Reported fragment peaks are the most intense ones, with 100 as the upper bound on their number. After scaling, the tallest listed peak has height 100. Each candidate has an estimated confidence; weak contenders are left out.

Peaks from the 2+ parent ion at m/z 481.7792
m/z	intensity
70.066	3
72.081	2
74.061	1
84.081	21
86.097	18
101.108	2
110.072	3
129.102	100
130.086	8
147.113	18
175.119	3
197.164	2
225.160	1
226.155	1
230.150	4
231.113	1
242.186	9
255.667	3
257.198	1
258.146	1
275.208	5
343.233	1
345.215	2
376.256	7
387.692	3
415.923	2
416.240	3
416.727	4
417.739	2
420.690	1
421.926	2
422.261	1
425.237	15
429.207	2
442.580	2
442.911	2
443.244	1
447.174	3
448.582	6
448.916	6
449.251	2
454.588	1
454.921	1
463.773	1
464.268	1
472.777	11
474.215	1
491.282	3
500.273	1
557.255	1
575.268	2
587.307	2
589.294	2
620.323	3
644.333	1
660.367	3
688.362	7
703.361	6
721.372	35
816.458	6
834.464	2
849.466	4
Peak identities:
y1-H2O 129.10
y6 721.37
imm(K-NH3) 84.08
imm(L/I) 86.10
y1 147.11
y7^2 425.24
parent-H2O^2 472.78
b2 242.19
y1-NH3 130.09
y3 376.26
y6-H2O 703.36
y2 275.21
int. KT 230.15
y7 849.47
y7-NH3^2 416.73
y5 620.32
y4 491.28
int. TEDT 447.17
imm(K) 101.11
b5 587.31
b2-NH3 225.16
imm(T) 74.06
y2-H2O 257.20
b3 343.23
Best hit: IKTEDTKK
ID confidence: high, 99%
Modifications: none
Precursor mass error: -0.6 ppm
Share of listed intensity explained: 76%
Bonds covered: 7 of 7
Species: Homo sapiens
Residues the ladder does not order: none

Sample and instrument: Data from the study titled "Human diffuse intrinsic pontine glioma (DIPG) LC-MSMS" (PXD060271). The sample derives from Homo sapiens. Enzyme: trypsin. The peptide ions were fragmented by HCD; the mass spectrometer was Q Exactive HF.